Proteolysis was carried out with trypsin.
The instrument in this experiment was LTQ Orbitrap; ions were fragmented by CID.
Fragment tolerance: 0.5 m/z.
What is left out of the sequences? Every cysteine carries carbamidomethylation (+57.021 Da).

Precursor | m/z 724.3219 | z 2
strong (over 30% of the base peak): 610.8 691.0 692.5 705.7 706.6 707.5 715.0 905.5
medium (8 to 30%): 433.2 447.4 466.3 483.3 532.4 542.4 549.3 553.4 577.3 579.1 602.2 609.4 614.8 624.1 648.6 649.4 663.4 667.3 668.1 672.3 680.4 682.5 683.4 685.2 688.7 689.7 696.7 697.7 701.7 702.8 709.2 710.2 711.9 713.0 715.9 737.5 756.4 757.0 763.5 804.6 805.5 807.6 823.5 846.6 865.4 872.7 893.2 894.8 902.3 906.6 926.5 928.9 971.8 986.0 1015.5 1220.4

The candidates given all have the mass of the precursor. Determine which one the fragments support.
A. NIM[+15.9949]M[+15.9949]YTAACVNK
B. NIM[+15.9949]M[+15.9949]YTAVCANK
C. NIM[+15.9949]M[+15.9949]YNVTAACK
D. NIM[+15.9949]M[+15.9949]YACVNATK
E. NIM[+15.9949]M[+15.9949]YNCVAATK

Chosen: D (NIM[+15.9949]M[+15.9949]YACVNATK).

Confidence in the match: firm, 99%
What each peak is: y4 = 433.2; y5 = 532.4; y10(2+) = 610.8; b5-H2O or y11(2+) = 667.3; y6 = 692.5; precursor-H2O(2+) = 715.0; b6 = 756.4; y7 = 763.5; y8 = 926.5; b8 = 1015.5